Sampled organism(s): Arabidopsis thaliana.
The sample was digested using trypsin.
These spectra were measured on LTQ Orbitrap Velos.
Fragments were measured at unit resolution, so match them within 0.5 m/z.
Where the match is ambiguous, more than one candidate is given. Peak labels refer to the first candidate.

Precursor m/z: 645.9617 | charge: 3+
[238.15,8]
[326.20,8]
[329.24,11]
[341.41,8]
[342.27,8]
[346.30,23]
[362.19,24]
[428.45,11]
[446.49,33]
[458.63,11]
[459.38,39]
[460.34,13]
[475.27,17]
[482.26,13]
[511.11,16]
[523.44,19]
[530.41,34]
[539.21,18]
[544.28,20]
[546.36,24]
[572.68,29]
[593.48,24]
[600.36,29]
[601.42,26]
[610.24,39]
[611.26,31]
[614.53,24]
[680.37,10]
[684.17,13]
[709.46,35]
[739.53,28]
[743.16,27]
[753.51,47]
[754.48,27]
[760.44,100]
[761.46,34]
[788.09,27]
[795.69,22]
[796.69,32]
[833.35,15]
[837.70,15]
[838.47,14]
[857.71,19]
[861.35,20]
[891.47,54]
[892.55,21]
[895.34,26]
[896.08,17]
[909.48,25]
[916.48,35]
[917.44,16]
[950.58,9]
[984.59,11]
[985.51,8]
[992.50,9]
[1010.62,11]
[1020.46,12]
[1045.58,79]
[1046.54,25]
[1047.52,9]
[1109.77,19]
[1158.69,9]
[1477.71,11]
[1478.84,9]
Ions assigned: y7 at 760.44 | b8 at 1045.58 | y8 at 891.47 | b6 at 753.51 | y4 at 459.38 | b7 at 916.48 | y5 at 530.41 | y7 13C at 761.46 | y8++ at 446.49 | b12++ at 739.53 | y13++ at 788.09 | b6 13C at 754.48 | b15++ at 895.34 | b8 13C at 1046.54 | b3 at 362.19 | y3 at 346.30 | y8 13C at 892.55 | y14++ at 861.35 | b8++ at 523.44 | b4 at 475.27 | y9++ at 511.11 | b7 13C at 917.44 | y4 13C at 460.34 | y9 at 1020.46 | y3-NH3 at 329.24 | b12 at 1477.71 | b12 13C at 1478.84 | b4++ at 238.15
Candidates, best first:
1. [+42.0106]-TAFIDYYEMDDALQAK, 85%
Formula: C87H126N18O30S
Precursor error: +1.3 ppm
Explained intensity: 55%
Cleavages seen: 11 of 15
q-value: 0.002
Precursor neutral mass: 1934.863 Da